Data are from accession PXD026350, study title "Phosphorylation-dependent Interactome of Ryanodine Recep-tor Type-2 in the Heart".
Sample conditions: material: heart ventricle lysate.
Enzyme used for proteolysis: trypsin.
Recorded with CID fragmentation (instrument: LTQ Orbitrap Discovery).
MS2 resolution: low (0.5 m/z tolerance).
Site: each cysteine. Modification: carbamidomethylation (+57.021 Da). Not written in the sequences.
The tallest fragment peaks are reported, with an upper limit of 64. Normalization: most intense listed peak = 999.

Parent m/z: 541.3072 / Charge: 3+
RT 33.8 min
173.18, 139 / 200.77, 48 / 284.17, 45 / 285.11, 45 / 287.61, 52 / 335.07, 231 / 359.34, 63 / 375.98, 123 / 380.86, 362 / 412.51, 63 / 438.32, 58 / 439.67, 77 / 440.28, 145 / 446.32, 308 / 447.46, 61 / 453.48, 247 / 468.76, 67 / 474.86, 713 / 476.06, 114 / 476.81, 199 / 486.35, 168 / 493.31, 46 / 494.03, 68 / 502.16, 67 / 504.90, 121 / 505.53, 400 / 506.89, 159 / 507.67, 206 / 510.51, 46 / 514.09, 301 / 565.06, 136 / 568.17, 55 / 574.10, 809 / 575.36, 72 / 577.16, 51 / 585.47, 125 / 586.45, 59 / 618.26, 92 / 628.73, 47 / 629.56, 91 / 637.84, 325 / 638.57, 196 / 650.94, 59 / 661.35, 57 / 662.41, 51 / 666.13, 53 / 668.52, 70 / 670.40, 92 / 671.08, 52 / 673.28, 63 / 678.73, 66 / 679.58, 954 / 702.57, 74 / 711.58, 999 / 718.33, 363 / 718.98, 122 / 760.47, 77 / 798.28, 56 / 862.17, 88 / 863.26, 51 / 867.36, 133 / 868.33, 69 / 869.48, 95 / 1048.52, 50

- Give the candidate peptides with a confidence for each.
  #1 TVM[Oxidation]KTGLDSVKSALR 99%

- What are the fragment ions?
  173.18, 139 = a2 / 200.77, 48 = n/a / 284.17, 45 = n/a / 285.11, 45 = n/a / 287.61, 52 = n/a / 335.07, 231 = n/a / 359.34, 63 = y3 / 375.98, 123 = n/a / 380.86, 362 = y7(2+) / 412.51, 63 = n/a / 438.32, 58 = y8(2+) / 439.67, 77 = n/a / 440.28, 145 = n/a / 446.32, 308 = y4 / 447.46, 61 = y4 M+1 / 453.48, 247 = n/a / 468.76, 67 = n/a / 474.86, 713 = y13(3+) / 476.06, 114 = n/a / 476.81, 199 = n/a / 486.35, 168 = n/a / 493.31, 46 = n/a / 494.03, 68 = n/a / 502.16, 67 = n/a / 504.90, 121 = n/a / 505.53, 400 = n/a / 506.89, 159 = n/a / 507.67, 206 = y14(3+) / 510.51, 46 = n/a / 514.09, 301 = n/a / 565.06, 136 = y11-H2O(2+) / 568.17, 55 = n/a / 574.10, 809 = y11(2+) / 575.36, 72 = n/a / 577.16, 51 = b5 / 585.47, 125 = n/a / 586.45, 59 = n/a / 618.26, 92 = n/a / 628.73, 47 = n/a / 629.56, 91 = n/a / 637.84, 325 = y12(2+) / 638.57, 196 = n/a / 650.94, 59 = n/a / 661.35, 57 = n/a / 662.41, 51 = n/a / 666.13, 53 = n/a / 668.52, 70 = n/a / 670.40, 92 = n/a / 671.08, 52 = n/a / 673.28, 63 = n/a / 678.73, 66 = n/a / 679.58, 954 = n/a / 702.57, 74 = n/a / 711.58, 999 = y13(2+) / 718.33, 363 = n/a / 718.98, 122 = n/a / 760.47, 77 = y7 / 798.28, 56 = n/a / 862.17, 88 = n/a / 863.26, 51 = n/a / 867.36, 133 = n/a / 868.33, 69 = n/a / 869.48, 95 = n/a / 1048.52, 50 = b10

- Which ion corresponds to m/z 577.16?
  m/z 577.16 is due to b5, that is, the first 5 residues (TVMKT), charge 1+.

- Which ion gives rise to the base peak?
  The signal at m/z 711.58 is annotated y13(2+): the last 13 residues (MKTGLDSVKSALR), charge 2+.

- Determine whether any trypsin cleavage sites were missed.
  2, on the C-terminal side of K4 and K11.

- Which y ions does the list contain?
  y3, y4, y7, y8, y11, y12, y13 and y14.